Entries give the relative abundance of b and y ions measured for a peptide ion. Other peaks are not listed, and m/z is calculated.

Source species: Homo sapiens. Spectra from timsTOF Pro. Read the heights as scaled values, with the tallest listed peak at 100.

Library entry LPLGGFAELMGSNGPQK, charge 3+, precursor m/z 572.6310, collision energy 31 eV
585.3395 (100) "b6"
898.5033 (80) "b9"
818.3825 (66) "y8"
372.2242 (58) "y3"
687.3420 (58) "y7"
785.4192 (57) "b8"
630.3206 (50) "y6"
543.2885 (41) "y5"
656.3766 (35) "b7"
429.2456 (28) "y4"
931.4666 (25) "y9"
324.2282 (23) "b3"

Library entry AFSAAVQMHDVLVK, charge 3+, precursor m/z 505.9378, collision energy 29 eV
605.8343 (100) "y11++"
649.3503 (93) "y12++"
579.2740 (86) "b11++"
534.7972 (74) "y9++"
246.1812 (73) "y2"
570.3157 (71) "y10++"
458.3337 (65) "y4"
306.1448 (64) "b3"
841.4600 (61) "y7"
710.4196 (56) "y6"
377.1819 (55) "b4"
573.3607 (51) "y5"
359.2653 (50) "y3"
675.3461 (33) "b7"
943.4454 (22) "b9"

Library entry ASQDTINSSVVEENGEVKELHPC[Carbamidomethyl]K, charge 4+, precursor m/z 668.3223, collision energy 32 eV
598.8082 (100) "y10++"
720.3510 (89) "y12++"
404.1962 (78) "y3"
784.8723 (78) "y13++"
616.2937 (71) "b6"
402.1619 (62) "b4"
570.2975 (59) "y9++"
970.9727 (59) "y17++"
1084.5363 (53) "y19++"
783.3818 (53) "y6"
927.4567 (49) "y16++"
834.4065 (48) "y14++"
541.2551 (44) "y4"
1027.9943 (44) "y18++"
655.8297 (42) "y11++"
1196.6093 (42) "y10"
654.3392 (37) "y5"
730.3366 (37) "b7"
883.9407 (32) "y15++"
904.4007 (30) "b9"
1310.6521 (29) "y11"
817.3687 (24) "b8"
911.4767 (20) "y7"
503.2096 (17) "b5"

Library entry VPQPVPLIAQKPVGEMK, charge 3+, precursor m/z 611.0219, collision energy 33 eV
655.8787 (100) "y12++"
550.8102 (65) "y10++"
278.1533 (53) "y2"
325.1870 (48) "b3"
422.2398 (47) "b4"
866.4949 (47) "y16++"
753.9393 (46) "y14++"
660.3385 (42) "y6"
1100.6133 (39) "y10"
618.3610 (38) "b6"
1043.6248 (35) "b10"
788.4335 (33) "y7"
731.4451 (31) "b7"
521.3082 (22) "b5"
563.2858 (17) "y5"
916.4921 (14) "y8"
844.5291 (13) "b8"
987.5292 (10) "y9"
1506.8712 (10) "y14"

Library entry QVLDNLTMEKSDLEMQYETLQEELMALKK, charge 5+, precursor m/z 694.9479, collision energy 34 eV
652.3682 (100) "y11++"
388.2918 (86) "y3"
683.3723 (58) "b6"
798.4211 (42) "y13++"
1106.5475 (42) "y18++"
570.2882 (39) "b5"
961.5387 (39) "y8"
459.3289 (38) "y4"
832.4961 (37) "y7"
808.8954 (35) "b14++"
862.4504 (28) "y14++"
1089.5973 (27) "y9"
545.3022 (8) "y9++"

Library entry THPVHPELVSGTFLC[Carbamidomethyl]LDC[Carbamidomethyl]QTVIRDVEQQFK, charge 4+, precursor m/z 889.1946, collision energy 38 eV
549.2905 (100) "b10++"
399.6983 (63) "b7++"
628.3251 (55) "b12++"
1272.6147 (55) "y21++"
456.2403 (55) "b8++"
883.4305 (53) "y14++"
435.2350 (53) "b4"
505.7745 (52) "b9++"
679.3409 (49) "y5"
1019.9879 (45) "y16++"
798.3893 (45) "b7"
939.9725 (45) "y15++"
239.1139 (43) "b2"
572.2939 (42) "b5"
1150.0641 (42) "y18++"
758.4014 (41) "b14++"
825.9171 (39) "y13++"
631.3486 (35) "y10++"
1010.5418 (33) "b9"
1049.5375 (31) "y8"
550.2984 (30) "y4"
340.1741 (29) "y5++"
1076.5299 (29) "y17++"
1200.5880 (29) "y19++"
1097.5739 (28) "b10"
1032.4875 (27) "b18++"
1229.0986 (25) "y20++"
1362.7375 (24) "y11"
335.1770 (23) "b6++"
294.1812 (19) "y2"
1154.5953 (18) "b11"
1255.6429 (17) "b12"
911.4734 (15) "b8"
1322.1489 (11) "y22++"
577.8013 (6) "b11++"

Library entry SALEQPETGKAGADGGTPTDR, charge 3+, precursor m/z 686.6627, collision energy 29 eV
765.3632 (100) "y16++"
272.1605 (93) "b3"
950.4557 (88) "y19++"
893.9138 (83) "y18++"
829.3925 (79) "y17++"
488.2463 (75) "y4"
401.2031 (47) "b4"
818.3639 (36) "y8"
529.2617 (34) "b5"
652.3155 (21) "y14++"
703.3370 (10) "y7"